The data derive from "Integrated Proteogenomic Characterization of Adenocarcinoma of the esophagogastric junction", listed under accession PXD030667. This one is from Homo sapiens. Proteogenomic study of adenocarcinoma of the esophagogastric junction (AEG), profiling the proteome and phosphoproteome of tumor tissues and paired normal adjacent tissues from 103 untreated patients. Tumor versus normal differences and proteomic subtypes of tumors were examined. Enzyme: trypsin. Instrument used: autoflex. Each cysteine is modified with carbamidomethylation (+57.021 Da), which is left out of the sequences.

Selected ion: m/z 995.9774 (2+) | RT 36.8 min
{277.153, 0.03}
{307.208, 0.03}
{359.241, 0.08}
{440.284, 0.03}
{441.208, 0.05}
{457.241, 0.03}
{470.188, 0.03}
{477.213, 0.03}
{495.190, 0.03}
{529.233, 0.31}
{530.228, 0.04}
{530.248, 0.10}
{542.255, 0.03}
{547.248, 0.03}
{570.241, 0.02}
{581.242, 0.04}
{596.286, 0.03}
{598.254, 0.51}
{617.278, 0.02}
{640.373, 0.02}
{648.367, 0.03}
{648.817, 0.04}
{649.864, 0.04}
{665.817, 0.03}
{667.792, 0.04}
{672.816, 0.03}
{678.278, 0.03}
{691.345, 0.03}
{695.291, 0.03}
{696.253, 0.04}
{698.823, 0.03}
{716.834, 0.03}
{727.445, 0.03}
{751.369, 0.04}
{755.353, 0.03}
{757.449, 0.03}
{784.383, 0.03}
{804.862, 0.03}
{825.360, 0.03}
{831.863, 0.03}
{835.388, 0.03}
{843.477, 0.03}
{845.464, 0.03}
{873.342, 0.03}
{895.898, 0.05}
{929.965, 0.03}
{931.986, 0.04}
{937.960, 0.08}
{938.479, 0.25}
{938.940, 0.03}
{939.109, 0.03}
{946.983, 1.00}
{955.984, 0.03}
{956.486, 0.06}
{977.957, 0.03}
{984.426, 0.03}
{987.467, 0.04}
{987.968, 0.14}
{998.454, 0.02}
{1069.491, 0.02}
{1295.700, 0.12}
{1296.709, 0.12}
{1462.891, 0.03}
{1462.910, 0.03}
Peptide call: REQDS(+79.97)PPMKPSALDAIR, probability 0.60
Neutral mass: 1989.940 Da
Assigned peaks:
  359.24 y3
  457.24 y4-NH3
  529.23 b4
  598.25 b5-H3PO4
  640.37 y6-H2O
  648.37 y12^2+
  946.98 precursor-H3PO4^2+
  987.47 precursor-NH3^2+
  1295.70 y12
  1296.71 y12 13C